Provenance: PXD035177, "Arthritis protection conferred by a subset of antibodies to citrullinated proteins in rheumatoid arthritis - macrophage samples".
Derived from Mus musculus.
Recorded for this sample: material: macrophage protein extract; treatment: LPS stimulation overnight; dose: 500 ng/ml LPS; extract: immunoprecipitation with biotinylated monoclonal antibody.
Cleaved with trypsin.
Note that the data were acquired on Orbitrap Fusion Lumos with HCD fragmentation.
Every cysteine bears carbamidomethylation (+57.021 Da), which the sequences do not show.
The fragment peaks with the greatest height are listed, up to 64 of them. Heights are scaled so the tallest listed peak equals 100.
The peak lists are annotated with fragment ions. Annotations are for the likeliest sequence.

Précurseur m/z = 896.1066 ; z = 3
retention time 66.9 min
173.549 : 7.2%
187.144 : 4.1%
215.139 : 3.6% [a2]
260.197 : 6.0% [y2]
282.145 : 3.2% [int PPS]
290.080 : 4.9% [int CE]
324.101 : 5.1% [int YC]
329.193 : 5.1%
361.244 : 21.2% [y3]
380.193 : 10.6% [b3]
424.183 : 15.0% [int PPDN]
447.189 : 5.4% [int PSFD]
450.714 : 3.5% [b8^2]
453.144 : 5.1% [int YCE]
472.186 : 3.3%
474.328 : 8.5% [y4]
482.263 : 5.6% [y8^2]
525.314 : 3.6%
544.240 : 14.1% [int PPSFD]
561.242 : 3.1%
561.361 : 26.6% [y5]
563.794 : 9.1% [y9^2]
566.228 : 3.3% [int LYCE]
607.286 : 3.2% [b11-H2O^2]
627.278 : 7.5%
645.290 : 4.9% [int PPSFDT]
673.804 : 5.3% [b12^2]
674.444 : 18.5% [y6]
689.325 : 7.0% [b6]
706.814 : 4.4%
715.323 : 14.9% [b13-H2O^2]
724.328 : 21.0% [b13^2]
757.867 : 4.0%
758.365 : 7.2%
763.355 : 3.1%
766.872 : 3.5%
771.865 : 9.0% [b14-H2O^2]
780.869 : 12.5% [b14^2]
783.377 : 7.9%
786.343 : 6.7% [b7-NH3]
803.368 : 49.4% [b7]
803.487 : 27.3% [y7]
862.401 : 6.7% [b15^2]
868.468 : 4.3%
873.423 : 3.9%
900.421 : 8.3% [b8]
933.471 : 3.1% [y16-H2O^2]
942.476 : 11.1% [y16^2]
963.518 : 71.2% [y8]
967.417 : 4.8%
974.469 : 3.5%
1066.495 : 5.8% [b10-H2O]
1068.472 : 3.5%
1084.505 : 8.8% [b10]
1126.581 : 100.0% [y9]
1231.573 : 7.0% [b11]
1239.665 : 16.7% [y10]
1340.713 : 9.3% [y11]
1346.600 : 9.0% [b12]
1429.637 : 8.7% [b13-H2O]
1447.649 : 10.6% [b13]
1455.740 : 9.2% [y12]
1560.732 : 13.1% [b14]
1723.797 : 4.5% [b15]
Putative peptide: LEHPPDNPPSFDTLYCEISITLK
Chance of being right: 0.99
Theoretical neutral mass: 2685.2996 Da
Neutral mass: 2685.298 Da
Stretches of unproven order: L1-H3, P4-D6, P9-S10, L22-K23